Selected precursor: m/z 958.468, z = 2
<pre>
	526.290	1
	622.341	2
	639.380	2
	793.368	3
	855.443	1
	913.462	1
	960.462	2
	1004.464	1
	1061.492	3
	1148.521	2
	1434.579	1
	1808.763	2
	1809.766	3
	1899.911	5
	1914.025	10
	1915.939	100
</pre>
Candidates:
1. LGQLNIESGPNPTNDIPH [90%]
Monoisotopic mass: 1914.9436 Da
Bonds covered: 6 of 17
Source protein: Pyruvate decarboxylase (PDIGIT_LOCUS11556, A0A9W4UQC2)
Peptide ends: one end was not made by the enzyme
Fragment annotation: y7 793.368, y9 1004.464, y10 1061.492, y11 1148.521, b5 526.290, b6 639.380, b8 855.443, b6-NH3 622.341

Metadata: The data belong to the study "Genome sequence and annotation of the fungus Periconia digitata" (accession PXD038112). Organism(s): Periconia digitata. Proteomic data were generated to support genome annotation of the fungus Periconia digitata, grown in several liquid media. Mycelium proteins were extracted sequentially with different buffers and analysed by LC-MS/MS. Sample details: strain: Y3 (CNCM I-4278); material: mycelium. Proteolysis: trypsin. Analysis was carried out on timsTOF Pro.